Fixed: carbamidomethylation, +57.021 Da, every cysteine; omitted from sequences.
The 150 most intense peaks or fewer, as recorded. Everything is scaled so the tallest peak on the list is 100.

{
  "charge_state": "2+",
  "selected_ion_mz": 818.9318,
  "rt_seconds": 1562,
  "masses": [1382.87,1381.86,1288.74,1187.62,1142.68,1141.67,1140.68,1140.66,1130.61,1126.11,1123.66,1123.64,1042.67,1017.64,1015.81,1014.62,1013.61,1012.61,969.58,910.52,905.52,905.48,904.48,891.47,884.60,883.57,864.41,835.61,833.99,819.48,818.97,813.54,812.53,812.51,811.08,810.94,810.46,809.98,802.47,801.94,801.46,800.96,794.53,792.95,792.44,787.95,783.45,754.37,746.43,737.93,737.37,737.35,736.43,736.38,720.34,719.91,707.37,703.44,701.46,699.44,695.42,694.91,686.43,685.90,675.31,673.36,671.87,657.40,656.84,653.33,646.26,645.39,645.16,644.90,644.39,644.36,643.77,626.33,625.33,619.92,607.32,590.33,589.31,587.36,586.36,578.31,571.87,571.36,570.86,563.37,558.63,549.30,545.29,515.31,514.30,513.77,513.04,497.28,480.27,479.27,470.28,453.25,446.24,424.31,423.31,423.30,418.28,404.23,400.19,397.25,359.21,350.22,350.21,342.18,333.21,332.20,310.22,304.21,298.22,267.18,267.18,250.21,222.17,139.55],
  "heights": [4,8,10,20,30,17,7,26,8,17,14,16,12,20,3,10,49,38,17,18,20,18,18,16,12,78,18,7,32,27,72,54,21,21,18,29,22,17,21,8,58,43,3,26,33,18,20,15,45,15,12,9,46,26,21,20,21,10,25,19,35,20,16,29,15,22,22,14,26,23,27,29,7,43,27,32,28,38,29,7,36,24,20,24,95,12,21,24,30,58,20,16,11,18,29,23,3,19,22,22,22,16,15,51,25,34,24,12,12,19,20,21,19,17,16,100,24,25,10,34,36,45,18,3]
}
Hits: {"FTTFQEALLYLYK": 0.99}
PTMs: none; Chemical formula: C81H117N15O21; Observed mass: 1635.849 Da
Ions assigned: 332.20 b3-H2O; 586.36 y4; 883.57 y7; 736.43 b6-H2O or y12-H2O 2+; 1012.61 y8; 607.32 b5-H2O; 423.30 y3; 644.36 y10 2+; 570.86 y9 2+; 625.33 b5; 1140.66 y9; 310.22 y2; 587.36 y4 isotope; 479.27 b4-H2O; 812.51 y6; 350.22 b3; 694.91 y11 2+; 699.44 y5; 497.28 b4; 809.98 prec-H2O 2+; 1123.64 y9-NH3; 754.37 b6; 884.60 y7 isotope; 794.53 y6-H2O

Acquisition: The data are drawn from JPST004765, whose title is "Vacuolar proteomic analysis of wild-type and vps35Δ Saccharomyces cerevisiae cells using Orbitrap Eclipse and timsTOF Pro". Biological source: Saccharomyces cerevisiae. Recorded for this sample: strain: BY4741; material: isolated vacuoles; genotype: vps35 deletion; time: stationary phase. enzyme=trypsin. MS2 resolution: low (0.5 m/z tolerance).